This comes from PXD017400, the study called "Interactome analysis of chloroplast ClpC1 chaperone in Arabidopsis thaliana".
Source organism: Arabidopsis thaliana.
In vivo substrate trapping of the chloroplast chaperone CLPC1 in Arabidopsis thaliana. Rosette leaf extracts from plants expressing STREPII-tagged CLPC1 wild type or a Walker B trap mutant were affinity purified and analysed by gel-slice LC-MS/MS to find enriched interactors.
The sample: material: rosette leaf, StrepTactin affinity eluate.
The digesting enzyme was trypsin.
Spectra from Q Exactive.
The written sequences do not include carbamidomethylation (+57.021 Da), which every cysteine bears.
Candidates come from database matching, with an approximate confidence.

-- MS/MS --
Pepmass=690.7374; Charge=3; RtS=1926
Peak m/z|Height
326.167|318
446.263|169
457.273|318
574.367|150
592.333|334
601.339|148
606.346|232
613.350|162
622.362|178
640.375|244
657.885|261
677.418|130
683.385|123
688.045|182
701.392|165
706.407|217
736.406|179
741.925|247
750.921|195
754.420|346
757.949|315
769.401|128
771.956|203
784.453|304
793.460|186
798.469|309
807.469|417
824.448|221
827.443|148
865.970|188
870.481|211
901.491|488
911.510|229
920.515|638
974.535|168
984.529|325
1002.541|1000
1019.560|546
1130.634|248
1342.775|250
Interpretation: ELRQLNFTKIVSLAPEVL
Confidence: very high
Modifications: none | Elemental formula: C95H160N24O27 | Precursor mass error: +0.9 ppm | Cleavages seen: 10 of 17 | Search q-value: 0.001 | Precursor neutral mass: 2069.190 Da | Order taken from the database: E1-L5, S12-L13, P15-E16, V17-L18
Annotated peaks: 457.273 = y4; 640.375 = b5; 754.420 = b6; 901.491 = b7; 1002.541 = b8; 1130.634 = b9; 622.362 = b10++; 1342.775 = b11; 771.956 = b13++; 807.469 = b14++; 920.515 = b16++; 736.406 = b6-H2O; 984.529 = b8-H2O; 613.350 = b10-H2O++; 706.407 = b12-H2O++; 798.469 = b14-H2O++; 911.510 = b16-H2O++